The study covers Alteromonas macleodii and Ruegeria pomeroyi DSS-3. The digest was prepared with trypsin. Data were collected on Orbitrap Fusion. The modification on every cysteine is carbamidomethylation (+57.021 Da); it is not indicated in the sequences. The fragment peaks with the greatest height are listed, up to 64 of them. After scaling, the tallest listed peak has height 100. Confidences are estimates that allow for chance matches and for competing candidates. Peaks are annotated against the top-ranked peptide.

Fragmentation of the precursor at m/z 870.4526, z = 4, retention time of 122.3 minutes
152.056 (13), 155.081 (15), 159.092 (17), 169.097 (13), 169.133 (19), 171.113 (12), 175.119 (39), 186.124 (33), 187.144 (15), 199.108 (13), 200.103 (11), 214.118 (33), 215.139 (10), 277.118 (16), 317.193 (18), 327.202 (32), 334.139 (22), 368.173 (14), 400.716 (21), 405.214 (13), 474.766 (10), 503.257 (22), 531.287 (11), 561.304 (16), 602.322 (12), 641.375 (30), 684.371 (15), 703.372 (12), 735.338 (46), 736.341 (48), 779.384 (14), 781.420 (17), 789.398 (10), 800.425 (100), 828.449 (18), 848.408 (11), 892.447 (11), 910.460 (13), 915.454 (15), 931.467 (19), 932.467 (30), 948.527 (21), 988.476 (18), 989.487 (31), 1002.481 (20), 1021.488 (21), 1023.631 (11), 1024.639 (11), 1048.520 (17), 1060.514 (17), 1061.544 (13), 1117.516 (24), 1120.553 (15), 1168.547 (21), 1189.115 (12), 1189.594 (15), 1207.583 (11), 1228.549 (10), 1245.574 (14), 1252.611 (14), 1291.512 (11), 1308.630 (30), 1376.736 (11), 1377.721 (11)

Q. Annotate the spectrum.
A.
175.119 → y1
317.193 → y3
503.257 → y5
602.322 → y6
703.372 → y7
800.425 → y8
400.716 → y8 2+
915.454 → y9
1002.481 → y10
1117.516 → y11
1245.574 → y12
1048.520 → y20 2+
1189.115 → y23 2+
214.118 → b2
327.202 → b3
561.304 → b5
1228.549 → y12-NH3
186.124 → a2
169.097 → internal PA
171.113 → internal IG
199.108 → internal PT
200.103 → internal AQ
405.214 → internal YAIG

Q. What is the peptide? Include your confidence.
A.
1. NVLYAIGNSGLPALRPVAQDLAQDSDPTVADAAR - 0.99

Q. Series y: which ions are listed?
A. y1, y3, y5, y6, y7, y8, y9, y10, y11, y12, y20 and y23.

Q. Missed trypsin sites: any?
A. Count: 0.